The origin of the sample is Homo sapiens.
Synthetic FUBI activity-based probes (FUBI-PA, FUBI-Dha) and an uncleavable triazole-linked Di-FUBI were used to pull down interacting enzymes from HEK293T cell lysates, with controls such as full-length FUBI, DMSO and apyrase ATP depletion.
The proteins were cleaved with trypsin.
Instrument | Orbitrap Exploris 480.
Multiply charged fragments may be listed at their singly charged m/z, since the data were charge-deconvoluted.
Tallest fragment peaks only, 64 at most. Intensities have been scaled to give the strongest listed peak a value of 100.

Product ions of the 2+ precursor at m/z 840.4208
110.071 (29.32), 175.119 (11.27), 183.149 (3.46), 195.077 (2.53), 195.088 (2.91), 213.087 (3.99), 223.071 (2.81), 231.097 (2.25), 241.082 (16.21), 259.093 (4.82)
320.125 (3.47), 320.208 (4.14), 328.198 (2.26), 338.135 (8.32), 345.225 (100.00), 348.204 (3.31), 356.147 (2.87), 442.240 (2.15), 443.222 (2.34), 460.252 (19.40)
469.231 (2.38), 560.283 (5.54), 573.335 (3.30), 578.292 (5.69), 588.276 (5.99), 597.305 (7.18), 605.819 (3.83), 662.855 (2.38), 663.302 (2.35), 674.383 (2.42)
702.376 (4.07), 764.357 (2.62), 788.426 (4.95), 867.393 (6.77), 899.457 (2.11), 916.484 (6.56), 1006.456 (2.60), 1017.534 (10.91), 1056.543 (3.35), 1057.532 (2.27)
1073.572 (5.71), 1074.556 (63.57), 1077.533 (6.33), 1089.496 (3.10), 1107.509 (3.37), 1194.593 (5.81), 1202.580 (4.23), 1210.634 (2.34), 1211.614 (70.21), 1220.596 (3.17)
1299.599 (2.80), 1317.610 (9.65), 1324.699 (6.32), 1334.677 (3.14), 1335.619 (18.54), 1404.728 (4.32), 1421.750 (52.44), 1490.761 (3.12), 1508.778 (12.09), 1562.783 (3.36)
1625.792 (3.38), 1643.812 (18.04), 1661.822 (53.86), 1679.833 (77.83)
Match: RRM[Oxidation]HD[Dehydrated]LNDALDGLR (0.20) or RRM[Oxidation]HDLND[Dehydrated]ALDGLR (0.20)
Neutral mass: 1678.827 Da
Fragment assignments for the leading candidate: {"110.07": "imm(H)", "175.12": "y1", "328.20": "y3-NH3", "345.23": "y3", "442.24": "y4-H2O", "443.22": "b3-NH3", "573.34": "y5", "597.31": "b4", "1089.50": "b9-H2O", "1107.51": "b9", "1202.58": "b10-H2O", "1220.60": "b10", "1317.61": "b11-H2O", "1335.62": "b11", "1679.83": "p"}